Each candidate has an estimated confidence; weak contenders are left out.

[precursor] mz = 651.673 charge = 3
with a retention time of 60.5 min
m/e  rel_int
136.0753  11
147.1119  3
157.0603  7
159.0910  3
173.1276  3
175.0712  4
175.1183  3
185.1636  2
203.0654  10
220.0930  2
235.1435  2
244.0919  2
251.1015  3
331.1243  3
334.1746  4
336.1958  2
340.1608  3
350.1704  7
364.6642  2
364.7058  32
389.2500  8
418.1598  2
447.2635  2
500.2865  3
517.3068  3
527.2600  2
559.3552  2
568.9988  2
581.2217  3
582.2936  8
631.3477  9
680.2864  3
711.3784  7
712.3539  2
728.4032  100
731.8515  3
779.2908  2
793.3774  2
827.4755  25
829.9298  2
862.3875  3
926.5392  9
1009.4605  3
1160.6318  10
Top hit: SDQSYVISFVVPNQK(+114.04)K (99%)
Explained intensity: 86%
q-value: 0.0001
Protein: Long-chain-fatty-acid--CoA ligase 4 (Acsl4, Q9QUJ7)
Residues: 607-622
Organism: Mus musculus
Measured neutral mass: 1951.997 Da
What each peak is:
136.0753 imm Y
147.1119 y1
175.0712 a2
203.0654 b2
244.0919 int. DQ
251.1015 int. SY
331.1243 b3
334.1746 int. SFV
340.1608 int. PNQ
350.1704 int. SYV
364.7058 y5²⁺
389.2500 y2
418.1598 b4
500.2865 y3-NH3
517.3068 y3
581.2217 b5
582.2936 int. PNQK(+114.04)
631.3477 y4
680.2864 b6
711.3784 y5-NH3
728.4032 y5
793.3774 b7
827.4755 y6
862.3875 b8-H2O
926.5392 y7
1009.4605 b9-H2O
1160.6318 y9

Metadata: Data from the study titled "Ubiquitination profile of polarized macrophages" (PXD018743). Source organism: Mus musculus. Recorded for this sample: material: macrophages; treatment: vehicle (PBS); extract: K-ε-GG ubiquitin remnant peptide enrichment. The proteins had been digested by trypsin. Instrument = Q Exactive; fragmentation = HCD.